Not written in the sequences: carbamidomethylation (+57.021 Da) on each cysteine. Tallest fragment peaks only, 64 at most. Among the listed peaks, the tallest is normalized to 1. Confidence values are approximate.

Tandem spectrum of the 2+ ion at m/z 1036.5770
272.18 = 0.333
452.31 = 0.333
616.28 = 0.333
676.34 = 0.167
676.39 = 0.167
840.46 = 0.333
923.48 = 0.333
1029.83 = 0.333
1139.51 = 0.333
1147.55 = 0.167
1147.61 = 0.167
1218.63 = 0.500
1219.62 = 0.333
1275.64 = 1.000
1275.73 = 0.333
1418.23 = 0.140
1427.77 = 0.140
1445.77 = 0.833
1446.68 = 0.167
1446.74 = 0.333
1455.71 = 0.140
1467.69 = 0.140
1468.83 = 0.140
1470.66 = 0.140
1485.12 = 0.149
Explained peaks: 676.39 (y6); 1218.63 (y11); 1275.64 (y12 +G); 1445.77 (y14 +GL); 923.48 (y18^2+)
Top candidate: LILTSVGLGPQETSESLISK
Certainty: 0.90
Close rivals: none found
PTMs: none | Chemical formula: C91H158N22O32 | Calculated mass: 2071.1413 Da | Precursor mass error: -0.9 ppm | Bonds covered: 5 of 19 | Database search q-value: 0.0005 | Neutral mass: 2071.139 Da

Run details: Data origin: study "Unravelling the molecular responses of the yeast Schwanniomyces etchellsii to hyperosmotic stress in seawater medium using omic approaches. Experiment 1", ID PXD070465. Recorded for this sample: organism: Schwanniomyces etchellsii; strain: CECT 11406; material: yeast cells. Digestion: trypsin. Acquisition was done on TripleTOF 6600+.